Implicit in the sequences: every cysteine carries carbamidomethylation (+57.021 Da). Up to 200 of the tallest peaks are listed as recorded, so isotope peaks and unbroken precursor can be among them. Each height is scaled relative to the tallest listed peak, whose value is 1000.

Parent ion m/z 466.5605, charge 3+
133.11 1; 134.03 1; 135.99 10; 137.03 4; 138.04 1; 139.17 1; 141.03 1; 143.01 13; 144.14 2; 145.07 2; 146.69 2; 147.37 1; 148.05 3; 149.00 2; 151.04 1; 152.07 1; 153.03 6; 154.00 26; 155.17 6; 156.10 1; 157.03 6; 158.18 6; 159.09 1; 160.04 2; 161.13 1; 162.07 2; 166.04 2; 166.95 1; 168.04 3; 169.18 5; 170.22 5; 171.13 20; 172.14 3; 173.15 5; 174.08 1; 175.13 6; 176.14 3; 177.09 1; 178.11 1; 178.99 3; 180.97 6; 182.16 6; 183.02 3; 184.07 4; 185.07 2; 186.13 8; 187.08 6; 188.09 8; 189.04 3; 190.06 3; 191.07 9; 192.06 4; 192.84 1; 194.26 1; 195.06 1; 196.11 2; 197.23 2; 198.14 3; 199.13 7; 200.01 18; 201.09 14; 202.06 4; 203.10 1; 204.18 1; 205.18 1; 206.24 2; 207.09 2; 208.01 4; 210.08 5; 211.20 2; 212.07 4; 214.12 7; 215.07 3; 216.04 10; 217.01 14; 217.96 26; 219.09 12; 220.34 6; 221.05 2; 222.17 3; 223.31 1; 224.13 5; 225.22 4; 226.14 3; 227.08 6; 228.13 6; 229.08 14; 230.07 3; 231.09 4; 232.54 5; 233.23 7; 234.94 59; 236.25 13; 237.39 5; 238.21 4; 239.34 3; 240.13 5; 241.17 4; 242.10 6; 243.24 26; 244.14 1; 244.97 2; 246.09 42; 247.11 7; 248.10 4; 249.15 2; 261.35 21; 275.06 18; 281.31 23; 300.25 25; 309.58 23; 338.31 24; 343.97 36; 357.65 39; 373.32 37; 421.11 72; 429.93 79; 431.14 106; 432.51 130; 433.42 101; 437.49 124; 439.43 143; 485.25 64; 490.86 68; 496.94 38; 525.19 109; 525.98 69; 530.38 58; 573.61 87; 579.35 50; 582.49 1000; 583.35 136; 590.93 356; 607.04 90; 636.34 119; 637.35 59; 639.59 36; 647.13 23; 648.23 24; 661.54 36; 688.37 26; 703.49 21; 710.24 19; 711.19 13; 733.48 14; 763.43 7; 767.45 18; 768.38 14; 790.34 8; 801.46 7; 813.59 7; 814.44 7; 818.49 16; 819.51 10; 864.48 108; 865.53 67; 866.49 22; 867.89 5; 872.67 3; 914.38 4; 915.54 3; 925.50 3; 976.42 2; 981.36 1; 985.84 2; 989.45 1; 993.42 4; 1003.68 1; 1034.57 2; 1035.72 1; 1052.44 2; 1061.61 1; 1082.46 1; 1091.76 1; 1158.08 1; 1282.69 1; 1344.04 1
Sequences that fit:
1. SM(+15.99)NGKPMGGSFLR	confident
Theoretical neutral mass: 1396.6591 Da
Intensity explained: 45%
Bonds covered: 7 of 12
Fragment assignments:
- b2, 234.94
- b9-H2O²⁺, 429.93
- y8²⁺, 432.51
- y12³⁺, 437.49
- y9²⁺, 496.94
- y10²⁺, 525.19
- y11-H2O²⁺ or y11-NH3²⁺, 573.61
- y5, 579.35
- y11²⁺, 582.49
- y6, 636.34
- y6 M+1, 637.35
- y8, 864.48
- y8 M+1, 865.53

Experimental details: organism=Arabidopsis thaliana. Peptides were generated by digestion with trypsin. Instrument: LTQ Orbitrap Velos. Fragments were measured at unit resolution, so match them within 0.5 m/z.